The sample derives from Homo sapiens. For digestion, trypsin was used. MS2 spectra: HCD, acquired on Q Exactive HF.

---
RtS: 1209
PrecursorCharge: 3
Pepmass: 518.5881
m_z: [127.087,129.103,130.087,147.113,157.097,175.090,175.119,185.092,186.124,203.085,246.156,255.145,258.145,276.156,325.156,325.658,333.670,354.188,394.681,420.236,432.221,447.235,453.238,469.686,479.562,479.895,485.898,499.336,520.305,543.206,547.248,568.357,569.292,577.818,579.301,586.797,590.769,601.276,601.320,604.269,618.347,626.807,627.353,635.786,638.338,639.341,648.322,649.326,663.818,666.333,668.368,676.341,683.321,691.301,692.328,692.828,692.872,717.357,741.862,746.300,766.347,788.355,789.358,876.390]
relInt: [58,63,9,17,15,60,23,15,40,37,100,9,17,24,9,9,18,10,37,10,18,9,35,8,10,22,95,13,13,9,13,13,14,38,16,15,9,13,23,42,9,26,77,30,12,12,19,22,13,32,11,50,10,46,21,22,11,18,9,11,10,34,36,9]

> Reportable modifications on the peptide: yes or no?
Yes, this peptide carries phosphorylation on S9.

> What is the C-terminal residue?
R = arginine.

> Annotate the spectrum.
a2 (175.090), y1 (175.119), b2 (203.085), y5-17(2+) (325.156), y5(2+) (333.670), y7-17(2+) (453.238), y4 (499.336), y9-98(2+) (520.305), y5-98 (568.357), y9(2+) (569.292), y10-98(2+) (577.818), y10(2+) (626.807), y11-98(2+) (627.353), y5-18 (648.322), y5 (666.333), y11(2+) (676.341), y12-98(2+) (692.872), y12(2+) (741.862)

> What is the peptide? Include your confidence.
AMVDSQQKS[+79.9663]PVKR, near certain, 99%